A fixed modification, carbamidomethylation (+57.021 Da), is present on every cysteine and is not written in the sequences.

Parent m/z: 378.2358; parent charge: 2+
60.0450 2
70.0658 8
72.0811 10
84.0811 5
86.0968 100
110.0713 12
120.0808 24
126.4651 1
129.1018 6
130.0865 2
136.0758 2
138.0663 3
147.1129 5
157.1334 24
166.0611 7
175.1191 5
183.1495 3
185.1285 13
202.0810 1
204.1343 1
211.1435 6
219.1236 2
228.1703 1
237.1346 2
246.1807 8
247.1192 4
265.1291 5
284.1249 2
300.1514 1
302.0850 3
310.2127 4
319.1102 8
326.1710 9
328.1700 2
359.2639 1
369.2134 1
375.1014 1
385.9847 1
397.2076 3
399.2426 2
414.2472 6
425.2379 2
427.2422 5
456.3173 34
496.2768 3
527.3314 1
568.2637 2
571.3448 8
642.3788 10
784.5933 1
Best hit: LADPLVK (99%)
Source protein: Cleavage and polyadenylation specificity factor subunit 2 (SMACR_05921, A0A8S9A1Z3); Residues: 809-815; Precursor neutral mass: 754.457 Da; Order not shown by the fragments: none
Fragment ions:
60.0450 2 none
70.0658 8 immonium P
72.0811 10 immonium V
84.0811 5 immonium K-NH3
86.0968 100 immonium L/I
110.0713 12 none
120.0808 24 none
126.4651 1 none
129.1018 6 y1-H2O
130.0865 2 y1-NH3
136.0758 2 none
138.0663 3 none
147.1129 5 y1
157.1334 24 a2
166.0611 7 none
175.1191 5 none
183.1495 3 PL-CO internal
185.1285 13 b2
202.0810 1 none
204.1343 1 none
211.1435 6 PL internal
219.1236 2 none
228.1703 1 y2-H2O
237.1346 2 none
246.1807 8 y2
247.1192 4 none
265.1291 5 none
284.1249 2 ADP internal
300.1514 1 b3
302.0850 3 none
310.2127 4 PLV internal
319.1102 8 none
326.1710 9 DPL internal
328.1700 2 none
359.2639 1 y3
369.2134 1 a4
375.1014 1 none
385.9847 1 none
397.2076 3 b4
399.2426 2 none
414.2472 6 none
425.2379 2 DPLV internal
427.2422 5 none
456.3173 34 y4
496.2768 3 none
527.3314 1 none
568.2637 2 none
571.3448 8 y5
642.3788 10 y6
784.5933 1 none

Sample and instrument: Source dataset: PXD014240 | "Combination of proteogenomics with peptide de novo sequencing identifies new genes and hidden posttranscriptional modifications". Material from Sordaria macrospora was analysed. The peptides come from proteins digested with trypsin.